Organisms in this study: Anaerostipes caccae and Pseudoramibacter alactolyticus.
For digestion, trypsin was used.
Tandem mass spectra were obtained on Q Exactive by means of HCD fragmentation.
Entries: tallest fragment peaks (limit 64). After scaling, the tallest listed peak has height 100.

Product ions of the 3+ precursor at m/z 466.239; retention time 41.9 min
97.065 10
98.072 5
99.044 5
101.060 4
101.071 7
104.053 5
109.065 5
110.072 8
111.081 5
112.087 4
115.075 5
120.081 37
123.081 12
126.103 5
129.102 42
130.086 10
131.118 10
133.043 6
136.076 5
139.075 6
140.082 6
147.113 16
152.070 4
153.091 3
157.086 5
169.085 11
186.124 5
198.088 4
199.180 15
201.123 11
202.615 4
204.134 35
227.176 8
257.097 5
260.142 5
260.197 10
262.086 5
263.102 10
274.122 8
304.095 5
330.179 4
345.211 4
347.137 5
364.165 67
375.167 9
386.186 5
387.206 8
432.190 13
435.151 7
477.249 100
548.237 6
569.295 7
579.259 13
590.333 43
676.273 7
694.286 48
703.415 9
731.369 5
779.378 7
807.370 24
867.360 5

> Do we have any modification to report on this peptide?
Yes - carbamidomethylation on C10.

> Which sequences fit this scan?
KMGDFDLILC[Carbamidomethyl]GK 99%

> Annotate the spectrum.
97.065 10 ?
98.072 5 ?
99.044 5 ?
101.060 4 ?
101.071 7 ?
104.053 5 imm. M
109.065 5 ?
110.072 8 ?
111.081 5 ?
112.087 4 ?
115.075 5 ?
120.081 37 imm. F
123.081 12 ?
126.103 5 ?
129.102 42 y1-H2O
130.086 10 y1-NH3
131.118 10 ?
133.043 6 imm. C(cam)
136.076 5 ?
139.075 6 ?
140.082 6 ?
147.113 16 y1
152.070 4 ?
153.091 3 ?
157.086 5 ?
169.085 11 ?
186.124 5 y2-H2O
198.088 4 ?
199.180 15 int LI-CO
201.123 11 ?
202.615 4 ?
204.134 35 y2
227.176 8 int LI
257.097 5 ?
260.142 5 b2
260.197 10 ?
262.086 5 ?
263.102 10 int DF
274.122 8 int LC[Carbamidomethyl]
304.095 5 int MGD
330.179 4 ?
345.211 4 ?
347.137 5 y3-NH3
364.165 67 y3
375.167 9 ?
386.186 5 ?
387.206 8 int ILC[Carbamidomethyl]
432.190 13 b4
435.151 7 int GDFD
477.249 100 y4
548.237 6 ?
569.295 7 ?
579.259 13 b5
590.333 43 y5
676.273 7 b6-H2O
694.286 48 b6
703.415 9 y6
731.369 5 ?
779.378 7 a7
807.370 24 b7
867.360 5 ?

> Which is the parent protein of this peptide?
Electron transfer flavoprotein small subunit (ANACAC_01351, B0MCQ9, Anaerostipes caccae), residues 131 to 142.

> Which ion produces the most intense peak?
Identity of m/z 477.249: y4 - the last 4 residues (LCGK), charge 1+.

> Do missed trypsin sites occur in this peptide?
The count is 1, after K1.